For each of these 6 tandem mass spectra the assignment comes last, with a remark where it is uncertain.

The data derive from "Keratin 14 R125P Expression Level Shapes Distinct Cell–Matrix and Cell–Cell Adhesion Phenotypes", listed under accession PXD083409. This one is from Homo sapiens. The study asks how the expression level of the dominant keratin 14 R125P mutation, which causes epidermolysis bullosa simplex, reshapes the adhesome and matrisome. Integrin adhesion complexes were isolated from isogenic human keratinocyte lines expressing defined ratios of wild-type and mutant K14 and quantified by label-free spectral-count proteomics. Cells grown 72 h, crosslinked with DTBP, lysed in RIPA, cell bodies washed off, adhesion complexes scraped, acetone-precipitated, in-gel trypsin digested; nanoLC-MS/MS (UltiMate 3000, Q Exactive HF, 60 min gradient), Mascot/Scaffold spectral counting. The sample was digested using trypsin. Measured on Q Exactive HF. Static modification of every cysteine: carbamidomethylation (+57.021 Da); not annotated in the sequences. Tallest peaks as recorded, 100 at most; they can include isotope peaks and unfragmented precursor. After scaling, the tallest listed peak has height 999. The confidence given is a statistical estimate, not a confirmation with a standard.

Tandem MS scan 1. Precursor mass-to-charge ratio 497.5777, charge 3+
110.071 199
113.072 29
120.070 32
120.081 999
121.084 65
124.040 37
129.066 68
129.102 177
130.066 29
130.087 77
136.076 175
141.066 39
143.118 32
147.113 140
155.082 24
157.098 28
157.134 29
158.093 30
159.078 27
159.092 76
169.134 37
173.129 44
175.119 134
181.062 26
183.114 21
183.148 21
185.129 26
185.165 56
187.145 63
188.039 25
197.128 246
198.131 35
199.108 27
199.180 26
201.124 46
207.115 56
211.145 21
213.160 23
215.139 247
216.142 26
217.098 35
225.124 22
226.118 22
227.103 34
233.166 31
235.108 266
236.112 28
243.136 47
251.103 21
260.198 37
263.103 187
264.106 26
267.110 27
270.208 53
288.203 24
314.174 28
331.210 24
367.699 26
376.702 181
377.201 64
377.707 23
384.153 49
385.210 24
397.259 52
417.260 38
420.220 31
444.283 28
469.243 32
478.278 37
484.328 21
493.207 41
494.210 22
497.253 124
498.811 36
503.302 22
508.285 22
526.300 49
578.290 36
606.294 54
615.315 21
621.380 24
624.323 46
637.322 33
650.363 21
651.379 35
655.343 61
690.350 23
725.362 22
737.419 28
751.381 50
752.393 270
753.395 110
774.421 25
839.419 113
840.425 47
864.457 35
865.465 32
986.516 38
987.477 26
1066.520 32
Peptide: EIFDFSPEEHLK [confident, 99%]
Monoisotopic mass: 1489.7089 Da
Backbone bonds with an ion: 9 of 11
Order not fixed by the main ion series: E1-I2, F3-D4
Matched peaks:
147.113,y1
260.198,y2
397.259,y3
526.300,y4
655.343,y5
752.393,y6
376.702,y6++
839.419,y7
420.220,y7++
986.516,y8
243.136,b2
129.102,y1-H2O
130.087,y1-NH3
508.285,y4-H2O
637.322,y5-H2O
367.699,y6-H2O++
225.124,b2-H2O
215.139,a2
199.108,int PE-CO
207.115,int FS-CO
217.098,int FS-H2O
227.103,int PE
235.108,int FS
263.103,int FD
267.110,int EH
493.207,int PEEH
606.294,int PEEHL
110.071,imm(H)
120.081,imm(F)
121.084,imm(F) M+1
216.142,a2 M+1
236.112,int FS M+1
264.106,int FD M+1
377.201,y6++ M+1
377.707,y6++ M+2
494.210,int PEEH M+1
753.395,y6 M+1
840.425,y7 M+1

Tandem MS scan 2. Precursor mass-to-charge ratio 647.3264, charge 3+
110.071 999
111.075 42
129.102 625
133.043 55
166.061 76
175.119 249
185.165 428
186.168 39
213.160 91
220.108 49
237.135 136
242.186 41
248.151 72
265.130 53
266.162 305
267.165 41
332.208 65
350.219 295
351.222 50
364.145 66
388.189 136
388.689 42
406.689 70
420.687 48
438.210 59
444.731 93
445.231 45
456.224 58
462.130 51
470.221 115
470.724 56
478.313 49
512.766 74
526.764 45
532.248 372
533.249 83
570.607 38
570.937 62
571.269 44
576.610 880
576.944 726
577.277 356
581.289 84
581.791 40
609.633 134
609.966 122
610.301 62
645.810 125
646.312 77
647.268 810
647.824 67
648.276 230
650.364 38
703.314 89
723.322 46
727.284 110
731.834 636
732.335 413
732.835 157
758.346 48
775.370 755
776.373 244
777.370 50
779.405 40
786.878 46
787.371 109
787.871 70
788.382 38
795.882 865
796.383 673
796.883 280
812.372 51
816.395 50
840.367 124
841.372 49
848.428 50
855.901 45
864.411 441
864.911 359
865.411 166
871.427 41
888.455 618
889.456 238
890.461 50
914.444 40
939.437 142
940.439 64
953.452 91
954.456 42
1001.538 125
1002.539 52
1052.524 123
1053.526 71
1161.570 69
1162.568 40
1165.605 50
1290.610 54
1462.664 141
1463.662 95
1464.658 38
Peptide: IVHKGDECILKDNNER [confident, 99%]
Monoisotopic mass: 1938.9582 Da
Backbone bonds with an ion: 11 of 15
Order not fixed by the main ion series: G5-D6, K11-D12, N13-E15
Matched peaks:
175.119,y1
532.248,y4
775.370,y6
388.189,y6++
888.455,y7
444.731,y7++
1001.538,y8
1161.570,y9
581.289,y9++
1290.610,y10
1462.664,y12
731.834,y12++
795.882,y13++
864.411,y14++
576.610,y14+++
609.633,y15+++
213.160,b2
350.219,b3
478.313,b4
650.364,b6
779.405,b7
939.437,b8
470.221,b8++
1052.524,b9
526.764,b9++
1165.605,b10
758.346,y6-NH3
871.427,y7-NH3
723.322,y12-NH3++
786.878,y13-H2O++
787.371,y13-NH3++
855.901,y14-NH3++
332.208,b3-H2O
185.165,a2
237.135,int VH
242.186,int LK
266.162,int HK
438.210,int HKGD
462.130,int GDEC
110.071,imm(H)
133.043,imm(C(cam))
111.075,imm(H) M+1
186.168,a2 M+1
267.165,int HK M+1
351.222,b3 M+1
388.689,y6++ M+1
445.231,y7++ M+1
470.724,b8++ M+1
533.249,y4 M+1
576.944,y14+++ M+1
577.277,y14+++ M+2
581.791,y9++ M+1
609.966,y15+++ M+1
610.301,y15+++ M+2
732.335,y12++ M+1
732.835,y12++ M+2
776.373,y6 M+1
777.370,y6 M+2
787.871,y13-NH3++ M+1
796.383,y13++ M+1
796.883,y13++ M+2
864.911,y14++ M+1
865.411,y14++ M+2
889.456,y7 M+1
890.461,y7 M+2
940.439,b8 M+1
1002.539,y8 M+1
1053.526,b9 M+1
1162.568,y9 M+1
1463.662,y12 M+1
1464.658,y12 M+2

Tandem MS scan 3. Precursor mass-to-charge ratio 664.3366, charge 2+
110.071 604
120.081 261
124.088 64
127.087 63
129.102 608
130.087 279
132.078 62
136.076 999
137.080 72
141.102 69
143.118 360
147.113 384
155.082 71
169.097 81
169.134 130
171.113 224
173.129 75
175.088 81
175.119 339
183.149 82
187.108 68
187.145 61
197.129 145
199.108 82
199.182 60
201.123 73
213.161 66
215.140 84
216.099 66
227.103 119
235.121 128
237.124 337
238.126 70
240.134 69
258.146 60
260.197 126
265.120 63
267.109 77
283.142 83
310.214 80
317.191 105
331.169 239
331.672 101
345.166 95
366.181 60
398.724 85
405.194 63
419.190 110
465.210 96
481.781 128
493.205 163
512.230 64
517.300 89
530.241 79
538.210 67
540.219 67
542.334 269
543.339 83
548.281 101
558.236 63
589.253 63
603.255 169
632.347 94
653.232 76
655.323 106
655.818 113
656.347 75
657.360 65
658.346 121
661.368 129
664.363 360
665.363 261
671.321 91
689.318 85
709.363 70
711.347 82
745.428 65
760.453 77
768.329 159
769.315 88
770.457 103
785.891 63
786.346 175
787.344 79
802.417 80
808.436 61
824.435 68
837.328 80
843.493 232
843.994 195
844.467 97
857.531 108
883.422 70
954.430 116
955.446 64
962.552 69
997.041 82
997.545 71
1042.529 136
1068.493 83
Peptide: EGSFHLDPANLK [confident, 99%]
Monoisotopic mass: 1326.6568 Da
Backbone bonds with an ion: 6 of 11
Order not fixed by the main ion series: E1-H5, P8-A9
Matched peaks:
147.113,y1
260.197,y2
542.334,y5
657.360,y6
770.457,y7
558.236,b5
671.321,b6
786.346,b7
954.430,b9
1068.493,b10
129.102,y1-H2O
130.087,y1-NH3
540.219,b5-H2O
768.329,b7-H2O
530.241,a5
655.323,precursor-H2O++
655.818,precursor-NH3++
283.142,int PAN
366.181,int HLD
110.071,imm(H)
120.081,imm(F)
543.339,y5 M+1
787.344,b7 M+1

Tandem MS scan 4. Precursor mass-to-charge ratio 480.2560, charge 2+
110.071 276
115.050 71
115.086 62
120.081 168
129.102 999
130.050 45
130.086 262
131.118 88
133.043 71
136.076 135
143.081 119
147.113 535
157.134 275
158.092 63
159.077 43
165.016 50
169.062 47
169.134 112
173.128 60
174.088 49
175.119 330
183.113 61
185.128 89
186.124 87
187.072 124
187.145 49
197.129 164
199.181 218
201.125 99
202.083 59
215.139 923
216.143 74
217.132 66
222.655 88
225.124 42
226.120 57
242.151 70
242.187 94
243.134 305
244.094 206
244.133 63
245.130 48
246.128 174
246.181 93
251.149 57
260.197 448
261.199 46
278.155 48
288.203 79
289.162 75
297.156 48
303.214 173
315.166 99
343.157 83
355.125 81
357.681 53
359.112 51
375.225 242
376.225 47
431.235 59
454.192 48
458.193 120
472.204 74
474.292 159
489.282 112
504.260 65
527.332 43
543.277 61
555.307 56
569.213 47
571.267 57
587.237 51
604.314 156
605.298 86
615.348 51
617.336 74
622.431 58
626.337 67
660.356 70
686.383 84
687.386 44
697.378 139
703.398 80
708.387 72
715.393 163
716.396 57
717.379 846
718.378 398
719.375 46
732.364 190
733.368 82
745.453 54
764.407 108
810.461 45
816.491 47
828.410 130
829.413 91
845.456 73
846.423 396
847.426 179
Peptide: LEGGEVDLK [confident, 99%]
Monoisotopic mass: 958.4971 Da
Backbone bonds with an ion: 7 of 8
Order not fixed by the main ion series: G4-E5
Matched peaks:
147.113,y1
260.197,y2
375.225,y3
474.292,y4
660.356,y6
717.379,y7
846.423,y8
243.134,b2
129.102,y1-H2O
130.086,y1-NH3
242.187,y2-H2O
828.410,y8-H2O
225.124,b2-H2O
215.139,a2
244.094,int EGG
216.143,a2 M+1
261.199,y2 M+1
376.225,y3 M+1
718.378,y7 M+1
719.375,y7 M+2
829.413,y8-H2O M+1
847.426,y8 M+1

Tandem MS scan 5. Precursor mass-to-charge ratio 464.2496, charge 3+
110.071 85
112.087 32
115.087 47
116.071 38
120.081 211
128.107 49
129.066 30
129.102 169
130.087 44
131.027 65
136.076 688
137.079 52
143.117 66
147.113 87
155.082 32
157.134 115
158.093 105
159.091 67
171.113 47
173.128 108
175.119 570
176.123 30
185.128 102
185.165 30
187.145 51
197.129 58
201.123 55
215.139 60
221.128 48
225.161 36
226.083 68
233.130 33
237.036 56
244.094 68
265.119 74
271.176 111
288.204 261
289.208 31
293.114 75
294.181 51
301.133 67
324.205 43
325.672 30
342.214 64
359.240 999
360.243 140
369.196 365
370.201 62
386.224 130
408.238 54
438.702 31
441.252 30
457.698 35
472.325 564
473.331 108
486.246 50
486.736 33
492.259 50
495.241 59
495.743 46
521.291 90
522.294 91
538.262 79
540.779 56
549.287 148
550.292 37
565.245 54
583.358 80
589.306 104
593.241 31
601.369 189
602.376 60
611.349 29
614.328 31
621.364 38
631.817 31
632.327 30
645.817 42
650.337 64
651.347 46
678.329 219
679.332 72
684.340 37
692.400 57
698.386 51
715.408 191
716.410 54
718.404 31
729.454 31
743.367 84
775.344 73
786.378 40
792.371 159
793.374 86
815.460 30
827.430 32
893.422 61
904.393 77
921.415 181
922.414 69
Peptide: TLIDALNNQNFK [tentative, 50%] or another sequence or form [tentative, 50%]
Matched peaks:
147.113,y1
294.181,y2
650.337,y5
325.672,y5++
215.139,b2
129.102,y1-H2O
130.087,y1-NH3
197.129,b2-H2O
187.145,a2
120.081,imm(F)

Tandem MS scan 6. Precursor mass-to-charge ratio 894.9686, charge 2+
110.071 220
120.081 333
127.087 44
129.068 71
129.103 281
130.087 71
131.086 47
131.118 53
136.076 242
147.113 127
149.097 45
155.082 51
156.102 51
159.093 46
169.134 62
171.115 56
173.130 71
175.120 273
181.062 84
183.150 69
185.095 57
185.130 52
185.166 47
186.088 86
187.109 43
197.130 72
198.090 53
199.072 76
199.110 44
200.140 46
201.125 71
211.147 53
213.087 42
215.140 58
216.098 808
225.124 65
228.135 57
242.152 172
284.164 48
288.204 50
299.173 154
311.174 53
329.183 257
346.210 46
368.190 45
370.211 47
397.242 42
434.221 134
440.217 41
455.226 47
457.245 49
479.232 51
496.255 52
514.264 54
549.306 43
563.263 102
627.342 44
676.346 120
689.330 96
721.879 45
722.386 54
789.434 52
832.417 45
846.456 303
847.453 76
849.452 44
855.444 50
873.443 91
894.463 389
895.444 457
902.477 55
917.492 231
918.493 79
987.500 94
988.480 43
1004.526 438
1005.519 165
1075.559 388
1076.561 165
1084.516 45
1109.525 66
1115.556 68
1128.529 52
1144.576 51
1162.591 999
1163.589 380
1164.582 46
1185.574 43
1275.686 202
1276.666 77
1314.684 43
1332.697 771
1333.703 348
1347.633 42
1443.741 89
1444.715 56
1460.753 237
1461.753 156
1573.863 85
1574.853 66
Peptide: SQLQGLSASAGLLEQMR [confident, 99%]
Monoisotopic mass: 1787.9200 Da
Backbone bonds with an ion: 14 of 16
Order not fixed by the main ion series: S1-Q2, Q15-M16
Matched peaks:
175.120,y1
434.221,y3
563.263,y4
676.346,y5
789.434,y6
846.456,y7
917.492,y8
1004.526,y9
1075.559,y10
1162.591,y11
1275.686,y12
1332.697,y13
1460.753,y14
1573.863,y15
216.098,b2
329.183,b3
457.245,b4
514.264,b5
627.342,b6
987.500,y9-NH3
1144.576,y11-H2O
1314.684,y13-H2O
1443.741,y14-NH3
721.879,y14-H2O++
198.090,b2-H2O
199.072,b2-NH3
311.174,b3-H2O
440.217,b4-NH3
496.255,b5-H2O
129.068,int AG
171.115,int GL
173.130,int LS-CO
186.088,int QG
201.125,int LS
242.152,int QL
299.173,int LQG
370.211,int QLQ
722.386,y14-H2O++ M+1
847.453,y7 M+1
918.493,y8 M+1
1076.561,y10 M+1
1163.589,y11 M+1
1333.703,y13 M+1
1461.753,y14 M+1
1574.853,y15 M+1